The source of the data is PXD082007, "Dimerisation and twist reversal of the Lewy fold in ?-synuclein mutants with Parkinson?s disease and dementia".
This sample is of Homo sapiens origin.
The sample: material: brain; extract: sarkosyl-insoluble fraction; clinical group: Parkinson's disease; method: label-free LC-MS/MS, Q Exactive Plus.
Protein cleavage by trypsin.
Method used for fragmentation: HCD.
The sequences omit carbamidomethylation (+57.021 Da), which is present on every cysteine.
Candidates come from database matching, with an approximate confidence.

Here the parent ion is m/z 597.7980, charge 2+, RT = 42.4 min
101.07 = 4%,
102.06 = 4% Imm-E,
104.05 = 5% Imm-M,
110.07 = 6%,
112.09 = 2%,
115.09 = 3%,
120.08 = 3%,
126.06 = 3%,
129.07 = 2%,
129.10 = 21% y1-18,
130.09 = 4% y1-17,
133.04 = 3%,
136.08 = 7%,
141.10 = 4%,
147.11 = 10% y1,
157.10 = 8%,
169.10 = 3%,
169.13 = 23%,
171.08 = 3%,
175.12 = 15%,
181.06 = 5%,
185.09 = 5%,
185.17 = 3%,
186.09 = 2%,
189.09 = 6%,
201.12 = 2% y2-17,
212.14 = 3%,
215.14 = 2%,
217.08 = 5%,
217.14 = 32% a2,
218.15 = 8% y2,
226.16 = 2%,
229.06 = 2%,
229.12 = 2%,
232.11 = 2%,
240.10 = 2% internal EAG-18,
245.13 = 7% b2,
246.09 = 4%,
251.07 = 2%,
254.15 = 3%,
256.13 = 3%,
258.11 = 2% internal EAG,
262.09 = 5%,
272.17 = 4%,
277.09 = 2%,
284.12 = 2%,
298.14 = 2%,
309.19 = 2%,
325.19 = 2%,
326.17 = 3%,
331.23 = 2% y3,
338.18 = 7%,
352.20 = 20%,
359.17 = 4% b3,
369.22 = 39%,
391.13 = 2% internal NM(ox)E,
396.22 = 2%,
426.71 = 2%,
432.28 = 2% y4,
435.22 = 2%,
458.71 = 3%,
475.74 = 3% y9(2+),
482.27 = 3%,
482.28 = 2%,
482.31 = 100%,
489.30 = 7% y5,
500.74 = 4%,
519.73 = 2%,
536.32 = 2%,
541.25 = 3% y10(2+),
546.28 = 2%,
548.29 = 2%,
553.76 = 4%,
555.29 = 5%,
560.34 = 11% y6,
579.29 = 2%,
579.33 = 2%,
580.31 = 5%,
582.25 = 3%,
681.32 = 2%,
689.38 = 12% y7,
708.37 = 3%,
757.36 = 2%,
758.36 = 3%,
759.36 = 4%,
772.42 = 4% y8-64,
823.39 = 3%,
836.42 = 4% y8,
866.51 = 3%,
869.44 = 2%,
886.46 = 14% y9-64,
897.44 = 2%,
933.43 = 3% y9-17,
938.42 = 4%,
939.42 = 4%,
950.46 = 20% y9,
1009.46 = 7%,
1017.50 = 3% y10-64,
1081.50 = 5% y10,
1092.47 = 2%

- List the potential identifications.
  IMNM(ox)EAGTLAK - 0.99